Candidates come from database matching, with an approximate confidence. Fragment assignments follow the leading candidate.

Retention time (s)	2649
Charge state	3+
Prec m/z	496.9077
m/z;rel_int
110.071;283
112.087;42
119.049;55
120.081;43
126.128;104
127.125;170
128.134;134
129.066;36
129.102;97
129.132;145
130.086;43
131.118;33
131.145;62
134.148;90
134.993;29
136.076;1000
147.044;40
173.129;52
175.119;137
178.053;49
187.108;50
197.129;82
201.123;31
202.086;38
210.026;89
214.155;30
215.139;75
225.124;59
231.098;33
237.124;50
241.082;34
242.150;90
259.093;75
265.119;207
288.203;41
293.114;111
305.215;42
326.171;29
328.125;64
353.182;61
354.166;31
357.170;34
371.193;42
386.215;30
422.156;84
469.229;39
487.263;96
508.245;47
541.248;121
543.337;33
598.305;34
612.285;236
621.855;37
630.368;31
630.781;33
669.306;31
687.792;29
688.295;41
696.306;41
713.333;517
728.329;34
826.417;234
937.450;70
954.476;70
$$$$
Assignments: immonium Y at 136.076, y7 at 713.333, immonium H at 110.071, y6 at 612.285, y8 at 826.417, a2 at 265.119, y5 at 541.248, b2 at 293.114, internal LQ at 242.150, b3 at 422.156, internal IT-H2O at 197.129, internal IT at 215.139, internal EE at 259.093, y9 at 954.476, y9-NH3 at 937.450, y3 at 328.125, internal ELQ-H2O at 353.182, immonium R-NH3 at 112.087, internal ELQ at 371.193, y7-NH3 at 696.306, y9-NH3++ at 469.229, internal AG at 129.066, internal EE-H2O at 241.082, y7++ at 357.170, internal EE-CO at 231.098, internal TAGR at 386.215, internal LQ-CO at 214.155
Candidates:
  YEELQITAGRHGD (prob. 99%)
Mods: none; Precursor mass error: +0.5 ppm; Explained intensity: 63%; Bond coverage: 8 of 12; Order not shown by the fragments: Y1-E2, G9-R10, H11-D13

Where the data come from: Species listed for the study: Acyrthosiphon pisum and Mus musculus. Digested with trypsin. Peptide fragmentation: HCD.